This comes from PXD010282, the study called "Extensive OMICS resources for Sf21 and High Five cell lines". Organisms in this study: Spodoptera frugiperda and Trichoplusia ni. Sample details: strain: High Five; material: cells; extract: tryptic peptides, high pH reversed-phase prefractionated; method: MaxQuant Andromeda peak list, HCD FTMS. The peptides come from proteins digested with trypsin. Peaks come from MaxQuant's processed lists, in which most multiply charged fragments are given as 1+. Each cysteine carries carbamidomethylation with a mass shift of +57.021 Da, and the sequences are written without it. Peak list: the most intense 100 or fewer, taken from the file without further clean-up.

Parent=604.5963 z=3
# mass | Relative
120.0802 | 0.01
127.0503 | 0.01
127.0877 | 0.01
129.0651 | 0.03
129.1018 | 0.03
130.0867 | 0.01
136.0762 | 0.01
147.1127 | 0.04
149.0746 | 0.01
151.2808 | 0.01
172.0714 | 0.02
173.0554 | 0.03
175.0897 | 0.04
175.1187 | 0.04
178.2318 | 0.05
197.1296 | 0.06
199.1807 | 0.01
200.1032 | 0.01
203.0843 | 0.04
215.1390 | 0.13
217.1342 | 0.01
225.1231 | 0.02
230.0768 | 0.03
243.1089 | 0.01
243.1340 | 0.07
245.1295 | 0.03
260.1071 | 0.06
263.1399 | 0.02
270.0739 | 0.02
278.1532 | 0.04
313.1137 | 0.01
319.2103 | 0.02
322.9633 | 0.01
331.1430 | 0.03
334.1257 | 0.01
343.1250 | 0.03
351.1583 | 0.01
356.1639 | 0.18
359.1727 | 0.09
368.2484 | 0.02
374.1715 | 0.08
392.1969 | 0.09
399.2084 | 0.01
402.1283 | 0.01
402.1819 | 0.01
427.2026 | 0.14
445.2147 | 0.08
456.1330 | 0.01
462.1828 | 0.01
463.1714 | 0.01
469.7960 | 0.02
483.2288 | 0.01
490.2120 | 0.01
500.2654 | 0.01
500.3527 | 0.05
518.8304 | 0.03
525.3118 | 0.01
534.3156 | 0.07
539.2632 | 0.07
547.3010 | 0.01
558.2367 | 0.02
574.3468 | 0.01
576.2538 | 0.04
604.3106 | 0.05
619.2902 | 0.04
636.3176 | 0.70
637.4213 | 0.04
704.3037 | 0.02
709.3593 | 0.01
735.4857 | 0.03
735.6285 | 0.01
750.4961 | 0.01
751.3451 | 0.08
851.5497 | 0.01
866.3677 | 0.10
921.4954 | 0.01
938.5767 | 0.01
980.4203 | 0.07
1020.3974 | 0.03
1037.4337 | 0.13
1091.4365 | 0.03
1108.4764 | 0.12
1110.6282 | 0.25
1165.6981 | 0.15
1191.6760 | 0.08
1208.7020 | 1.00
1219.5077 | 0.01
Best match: ELMAMQAGNDDPFNMK
Reliability: confident
Modifications: none
Precursor error: -1.0 ppm
Precursor neutral mass: 1810.767 Da
Ion assignments:
147.1127  y1
278.1532  y2
392.1969  y3
539.2632  y4
636.3176  y5
751.3451  y6
866.3677  y7
980.4203  y8
1037.4337  y9
1108.4764  y10
243.1340  b2
374.1715  b3
445.2147  b4
576.2538  b5
704.3037  b6
129.1018  y1-H2O
130.0867  y1-NH3
619.2902  y5-NH3
1020.3974  y9-NH3
1091.4365  y10-NH3
1219.5077  y11-NH3
225.1231  b2-H2O
356.1639  b3-H2O
427.2026  b4-H2O
558.2367  b5-H2O
215.1390  a2
129.0651  int AG
172.0714  int GN
175.0897  int MA-CO
200.1032  int QA
203.0843  int MA
230.0768  int ND
243.1089  int AGN
245.1295  int LM
260.1071  int MQ
331.1430  int AMQ
334.1257  int MAM
359.1727  int PFN
402.1283  int GNDD
402.1819  int AMQA
462.1828  int MAMQ
490.2120  int PFNM
120.0802  F immonium